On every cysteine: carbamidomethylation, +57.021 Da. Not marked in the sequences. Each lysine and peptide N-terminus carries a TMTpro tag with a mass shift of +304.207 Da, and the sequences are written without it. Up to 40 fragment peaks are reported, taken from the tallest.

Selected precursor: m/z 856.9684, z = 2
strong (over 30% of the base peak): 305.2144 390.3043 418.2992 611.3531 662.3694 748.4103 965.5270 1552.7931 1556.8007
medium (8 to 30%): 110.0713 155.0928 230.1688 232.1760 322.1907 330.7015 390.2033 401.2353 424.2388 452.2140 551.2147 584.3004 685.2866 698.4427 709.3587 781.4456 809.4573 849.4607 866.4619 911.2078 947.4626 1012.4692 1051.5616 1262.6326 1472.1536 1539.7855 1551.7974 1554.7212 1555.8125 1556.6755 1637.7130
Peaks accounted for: immonium H 110.0713 | tag ion 305.2144 | a1 390.3043 | b1 418.2992 | y4++ 424.2388 | y2 611.3531 | b3 662.3694 | y3 748.4103 | b5 866.4619 | b6 965.5270 | y6 1051.5616 | b8 1262.6326
Leading candidate: IEDFGVHCK - confident, 99%
Modified residues: only the fixed ones
Monoisotopic mass: 1711.9213 Da
Precursor error: +0.6 ppm
Explained intensity: 49%
Cleavages seen: 6 of 8
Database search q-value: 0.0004
Protein match: COP9 signalosome complex subunit 5 (COPS5, Q92905)
Protein's organism: Homo sapiens

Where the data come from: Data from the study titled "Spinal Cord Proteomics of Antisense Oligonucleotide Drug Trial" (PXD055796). The origin of the sample is Homo sapiens. Sample conditions: run type: fraction series; material: spinal cord tissue; extract: high-pH reversed-phase peptide fraction; fraction: 86. The protease used was trypsin. Acquired on Orbitrap Astral with HCD.